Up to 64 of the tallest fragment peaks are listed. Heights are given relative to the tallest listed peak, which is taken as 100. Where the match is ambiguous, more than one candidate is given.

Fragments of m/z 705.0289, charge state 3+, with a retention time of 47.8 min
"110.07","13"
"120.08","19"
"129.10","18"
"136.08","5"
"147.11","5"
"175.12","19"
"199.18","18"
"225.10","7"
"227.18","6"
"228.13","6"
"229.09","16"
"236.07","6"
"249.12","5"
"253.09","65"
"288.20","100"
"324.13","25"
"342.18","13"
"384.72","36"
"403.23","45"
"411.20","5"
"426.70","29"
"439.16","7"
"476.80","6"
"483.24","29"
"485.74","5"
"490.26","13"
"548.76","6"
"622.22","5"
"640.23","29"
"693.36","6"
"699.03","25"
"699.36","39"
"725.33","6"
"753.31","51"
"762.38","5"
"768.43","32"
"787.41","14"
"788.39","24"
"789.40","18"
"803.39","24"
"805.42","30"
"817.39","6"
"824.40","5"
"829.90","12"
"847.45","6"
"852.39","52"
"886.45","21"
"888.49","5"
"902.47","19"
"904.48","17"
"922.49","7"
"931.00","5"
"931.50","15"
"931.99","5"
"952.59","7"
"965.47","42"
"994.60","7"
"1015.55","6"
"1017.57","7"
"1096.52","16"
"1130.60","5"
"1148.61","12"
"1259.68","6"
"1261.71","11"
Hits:
1. DHADSNIVIM(ox)LVGNKSDLR: 0.99
Modifications: oxidation on M10; Calculated monoisotopic mass: 2112.0634 Da; Error: +0.7 ppm; Matched intensity: 57%; Cleavages seen: 12 of 18
Peak assignments: 288.20 [y2], 253.09 [b2], 852.39 [b8], 753.31 [b7], 403.23 [y3], 965.47 [b9], 699.36 [prec-NH3+++], 483.24 [b9++], 426.70 [b8++], 640.23 [b6], 324.13 [b3], 699.03 [prec-H2O+++], 175.12 [y1], 490.26 [y4], 110.07 [imm. H], 1148.61 [y10], 1261.71 [y11], 922.49 [y17-NH3++], 439.16 [b4], 225.10 [a2], 228.13 [internal NI], 622.22 [b6-H2O], 888.49 [y8], 931.00 [y17++], 1130.60 [y10-H2O]

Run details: The sample comes from Homo sapiens. Enzymatic digestion was performed using trypsin. MS2 fragmentation method: HCD.